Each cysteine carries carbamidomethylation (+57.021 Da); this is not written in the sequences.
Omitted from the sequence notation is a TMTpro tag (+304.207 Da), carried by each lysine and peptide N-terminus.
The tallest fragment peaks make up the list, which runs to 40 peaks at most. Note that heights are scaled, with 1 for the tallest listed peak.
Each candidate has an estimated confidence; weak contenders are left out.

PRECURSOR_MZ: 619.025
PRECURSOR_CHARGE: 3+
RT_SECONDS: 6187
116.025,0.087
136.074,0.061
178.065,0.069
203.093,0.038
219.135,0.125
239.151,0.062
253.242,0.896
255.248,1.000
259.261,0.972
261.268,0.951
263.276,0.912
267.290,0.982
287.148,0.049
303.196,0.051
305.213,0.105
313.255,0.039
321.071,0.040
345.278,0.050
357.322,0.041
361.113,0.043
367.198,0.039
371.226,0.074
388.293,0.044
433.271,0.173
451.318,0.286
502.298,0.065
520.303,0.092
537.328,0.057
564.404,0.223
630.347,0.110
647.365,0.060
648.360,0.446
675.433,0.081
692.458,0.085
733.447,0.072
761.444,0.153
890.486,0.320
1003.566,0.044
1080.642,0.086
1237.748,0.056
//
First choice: QSQLELCQLK
Est. probability: 99%
Other contenders: nothing close
Molecular formula: C68[13C]14H141N17[15N]4O24S
Intensity explained: 24%
Bond coverage: 9 of 9
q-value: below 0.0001
Fragment assignments:
305.213 → cleaved tag
433.271 → b1
451.318 → y1
520.303 → b2
564.404 → y2
630.347 → b3-H2O
648.360 → b3
675.433 → y3-NH3
692.458 → y3
733.447 → a4
761.444 → b4
890.486 → b5
1003.566 → b6

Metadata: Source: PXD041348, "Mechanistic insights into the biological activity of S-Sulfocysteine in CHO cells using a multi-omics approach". Taxon: Cricetulus griseus. Cell pellets lysed in RIPA, reduced/alkylated, on-bead trypsin digestion (KingFisher), TMTpro 16plex labeling, mixed, high-pH reversed-phase fractionation; nanoLC on Aurora C18 column with timsTOF Pro in DDA-PASEF positive mode. The sample: run type: fraction series; strain: CHO-K1 GS; material: cells; extract: tryptic peptides, high pH reversed-phase fraction; fraction: fraction 3. Digestion of the proteins employed trypsin. Run on timsTOF Pro.